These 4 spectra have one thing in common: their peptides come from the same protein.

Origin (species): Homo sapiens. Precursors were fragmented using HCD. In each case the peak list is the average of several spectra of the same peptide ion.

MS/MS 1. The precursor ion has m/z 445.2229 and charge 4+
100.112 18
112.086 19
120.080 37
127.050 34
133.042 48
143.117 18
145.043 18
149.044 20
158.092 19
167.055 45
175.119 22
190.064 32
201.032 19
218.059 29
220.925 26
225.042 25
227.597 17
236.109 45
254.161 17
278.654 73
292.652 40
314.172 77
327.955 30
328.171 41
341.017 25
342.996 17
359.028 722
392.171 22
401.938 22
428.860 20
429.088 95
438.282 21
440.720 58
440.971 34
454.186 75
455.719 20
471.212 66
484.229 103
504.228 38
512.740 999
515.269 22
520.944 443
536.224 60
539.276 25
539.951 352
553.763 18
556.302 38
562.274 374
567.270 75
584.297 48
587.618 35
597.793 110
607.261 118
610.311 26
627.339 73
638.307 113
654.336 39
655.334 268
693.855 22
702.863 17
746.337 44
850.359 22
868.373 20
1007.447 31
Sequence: C(cam)GPRIAVGGFRAGSC(cam)GR
Confidence: firm, 99%
Ions assigned: y1 175.119 | y3 392.171 | y5 536.224 | y6 607.261 | y8++ 455.719 | y9++ 484.229 | y10++ 512.740 | y11++ 562.274 | y12++ 597.793 | y13++ 654.336 | y15+++ 520.944 | y16+++ 539.951 | b2 218.059 | b4 471.212 | b4++ 236.109 | b5 584.297 | b5++ 292.652 | b6 655.334 | b6++ 328.171 | b14++ 693.855 | y1-NH3 158.092 | y7-NH3 746.337 | y10-NH3 1007.447 | y10-NH3++ 504.228 | y11-NH3++ 553.763 | b4-NH3 454.186 | b4-NH3++ 227.597 | b5-NH3 567.270 | b6-NH3 638.307 | a1 133.042 | a2 190.064 | a5 556.302 | a6 627.339 | precursor-H2O++++ 440.720 | int. PR 254.161 | int. PRIA 438.282 | imm R-NH3 112.086 | imm F 120.080 | precursor-H2O++++ 13C 440.971

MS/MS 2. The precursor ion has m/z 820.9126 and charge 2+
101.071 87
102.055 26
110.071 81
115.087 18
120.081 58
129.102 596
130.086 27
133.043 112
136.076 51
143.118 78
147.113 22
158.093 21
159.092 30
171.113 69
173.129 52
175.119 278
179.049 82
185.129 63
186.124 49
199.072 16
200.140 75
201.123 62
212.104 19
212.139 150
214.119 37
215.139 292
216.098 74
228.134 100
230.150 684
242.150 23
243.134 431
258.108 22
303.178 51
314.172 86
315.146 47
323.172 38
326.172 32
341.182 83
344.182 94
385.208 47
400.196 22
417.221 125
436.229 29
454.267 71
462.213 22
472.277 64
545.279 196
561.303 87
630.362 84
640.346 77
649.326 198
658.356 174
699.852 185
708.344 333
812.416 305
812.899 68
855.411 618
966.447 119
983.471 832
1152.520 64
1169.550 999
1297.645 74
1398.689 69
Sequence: LETKWQFYQNQR
Confidence: firm, 99%
Ions assigned: y1 175.119 | y2 303.178 | y3 417.221 | y4 545.279 | y5 708.344 | y6 855.411 | y7 983.471 | y8 1169.550 | y9 1297.645 | y9++ 649.326 | y10 1398.689 | y10++ 699.852 | b2 243.134 | b3 344.182 | b4 472.277 | b5 658.356 | y1-NH3 158.093 | y3-NH3 400.196 | y7-NH3 966.447 | y8-NH3 1152.520 | b3-H2O 326.172 | b4-H2O 454.267 | b5-H2O 640.346 | a2 215.139 | a5 630.362 | int. TK-H2O 212.139 | int. TK 230.150 | int. WQ 315.146 | int. WQF 462.213 | imm Q 101.071 | imm E 102.055 | imm F 120.081 | imm Y 136.076 | imm W 159.092

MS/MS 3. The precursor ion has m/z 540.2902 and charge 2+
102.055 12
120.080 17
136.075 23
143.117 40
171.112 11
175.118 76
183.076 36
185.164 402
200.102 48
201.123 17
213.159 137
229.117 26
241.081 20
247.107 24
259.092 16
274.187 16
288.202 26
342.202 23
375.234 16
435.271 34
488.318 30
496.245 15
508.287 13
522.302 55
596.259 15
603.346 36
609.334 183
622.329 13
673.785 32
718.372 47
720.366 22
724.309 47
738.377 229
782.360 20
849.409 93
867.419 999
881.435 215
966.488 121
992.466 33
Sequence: LVEESSFLR
Confidence: firm, 99%
Ions assigned: y1 175.118 | y2 288.202 | y3 435.271 | y4 522.302 | y5 609.334 | y6 738.377 | y7 867.419 | y8 966.488 | b2 213.159 | b3 342.202 | y6-H2O 720.366 | y7-H2O 849.409 | a2 185.164 | int. VE-CO 201.123 | int. VE 229.117 | int. EE-H2O 241.081 | int. EE 259.092 | imm E 102.055 | imm F 120.080

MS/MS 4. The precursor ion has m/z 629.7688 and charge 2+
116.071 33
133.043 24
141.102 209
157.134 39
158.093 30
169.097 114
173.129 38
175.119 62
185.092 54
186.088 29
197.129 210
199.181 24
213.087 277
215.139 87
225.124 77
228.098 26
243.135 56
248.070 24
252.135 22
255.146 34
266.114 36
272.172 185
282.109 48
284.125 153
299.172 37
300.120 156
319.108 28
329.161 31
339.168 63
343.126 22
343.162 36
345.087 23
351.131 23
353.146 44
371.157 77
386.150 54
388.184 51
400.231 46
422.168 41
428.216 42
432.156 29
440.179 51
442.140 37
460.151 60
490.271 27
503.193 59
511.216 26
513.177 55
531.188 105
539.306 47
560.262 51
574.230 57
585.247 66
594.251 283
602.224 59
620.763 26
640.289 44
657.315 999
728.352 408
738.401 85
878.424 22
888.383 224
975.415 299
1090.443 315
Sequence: APDSC(cam)APC(cam)QPR
Confidence: firm, 99%
Ions assigned: y1 175.119 | y2 272.172 | y3 400.231 | y4 560.262 | y5 657.315 | y5++ 329.161 | y6 728.352 | y7 888.383 | y8 975.415 | y9 1090.443 | y10++ 594.251 | b2 169.097 | b3 284.125 | b4 371.157 | b5 531.188 | b6 602.224 | y1-NH3 158.093 | y2-NH3 255.146 | y5-NH3 640.289 | y10-H2O++ 585.247 | b3-H2O 266.114 | b4-H2O 353.146 | b5-H2O 513.177 | a2 141.102 | a4 343.162 | a5 503.193 | a6 574.230 | precursor-H2O++ 620.763 | int. PD-CO 185.092 | int. PD 213.087 | int. SC(cam) 248.070 | int. PDS-H2O 282.109 | int. PDS 300.120 | int. SC(cam)A 319.108 | int. PC(cam)Q 386.150 | int. PDSC(cam) 460.151 | imm C(cam) 133.043

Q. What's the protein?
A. Keratin, type II cuticular Hb5 (KRT85, P78386).

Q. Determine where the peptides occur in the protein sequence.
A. CGPRIAVGGFRAGSCGR (62-78), LETKWQFYQNQR (151-162), LVEESSFLR (249-257), APDSCAPCQPR (482-492).

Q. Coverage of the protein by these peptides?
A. Out of 507 residues, 49; that is 10%.